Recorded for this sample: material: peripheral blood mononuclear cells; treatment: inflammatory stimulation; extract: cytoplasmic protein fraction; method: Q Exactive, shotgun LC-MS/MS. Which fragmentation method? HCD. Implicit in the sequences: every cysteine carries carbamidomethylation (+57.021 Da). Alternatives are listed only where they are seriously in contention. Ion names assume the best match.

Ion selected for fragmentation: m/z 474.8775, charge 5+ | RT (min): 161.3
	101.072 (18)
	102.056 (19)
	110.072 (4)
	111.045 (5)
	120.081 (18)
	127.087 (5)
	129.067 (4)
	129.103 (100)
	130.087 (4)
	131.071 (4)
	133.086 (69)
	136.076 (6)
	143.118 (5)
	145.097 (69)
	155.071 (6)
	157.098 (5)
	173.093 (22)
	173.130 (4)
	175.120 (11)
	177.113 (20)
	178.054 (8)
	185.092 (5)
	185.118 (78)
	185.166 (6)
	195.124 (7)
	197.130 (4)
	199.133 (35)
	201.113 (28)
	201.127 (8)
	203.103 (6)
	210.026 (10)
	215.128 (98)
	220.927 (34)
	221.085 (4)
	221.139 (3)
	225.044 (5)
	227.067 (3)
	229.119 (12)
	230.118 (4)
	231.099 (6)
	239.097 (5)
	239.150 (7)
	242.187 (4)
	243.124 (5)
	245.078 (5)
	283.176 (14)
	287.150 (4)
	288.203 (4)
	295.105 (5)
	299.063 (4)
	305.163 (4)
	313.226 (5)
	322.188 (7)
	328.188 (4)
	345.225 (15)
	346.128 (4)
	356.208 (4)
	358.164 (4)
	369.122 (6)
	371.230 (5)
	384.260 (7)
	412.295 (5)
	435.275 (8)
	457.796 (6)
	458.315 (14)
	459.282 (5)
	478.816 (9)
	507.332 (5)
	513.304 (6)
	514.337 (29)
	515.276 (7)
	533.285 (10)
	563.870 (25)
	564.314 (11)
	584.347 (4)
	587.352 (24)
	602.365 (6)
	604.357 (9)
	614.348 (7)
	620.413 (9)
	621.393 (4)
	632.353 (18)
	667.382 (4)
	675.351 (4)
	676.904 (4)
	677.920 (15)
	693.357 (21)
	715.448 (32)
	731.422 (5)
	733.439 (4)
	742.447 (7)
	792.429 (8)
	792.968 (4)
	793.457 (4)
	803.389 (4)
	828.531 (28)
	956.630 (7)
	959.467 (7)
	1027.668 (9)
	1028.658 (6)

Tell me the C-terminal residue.
L/I, leucine or isoleucine.

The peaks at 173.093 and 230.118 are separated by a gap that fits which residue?
The separation is 57.025, consistent with glycine (G) at residue mass 57.021.

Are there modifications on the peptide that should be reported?
No modifications to list.

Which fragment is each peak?
102.056 → imm E
145.097 → a2
173.093 → b2
230.118 → b3
239.150 → y6 3+
288.203 → y2
313.226 → int. AKL
328.188 → int. DLV
345.225 → y3
346.128 → int. TED
358.164 → int. EDL
371.230 → int. LKE
384.260 → int. GVKV
412.295 → int. LVAK
458.315 → y4
478.816 → y8 2+
514.337 → y9 2+
563.870 → y10 2+
587.352 → y5
620.413 → y11 2+
667.382 → b7-H2O
677.920 → y12 2+
715.448 → y6
733.439 → y20 3+
742.447 → y13 2+
792.968 → y14 2+
828.531 → y7
956.630 → y8
1027.668 → y9

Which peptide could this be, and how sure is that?
1. TAGVKVETTEDLVAKLKEIGRI (very strong, 99%)

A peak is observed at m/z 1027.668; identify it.
The peak at m/z 1027.668 is y9: the last 9 residues (AKLKEIGRI), charge 1+.

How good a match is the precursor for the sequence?
Against the calculated m/z of 474.8779, the error is -0.8 ppm.

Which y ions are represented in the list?
y2, y3, y4, y5, y6, y7, y8, y9, y10, y11, y12, y13, y14 and y20.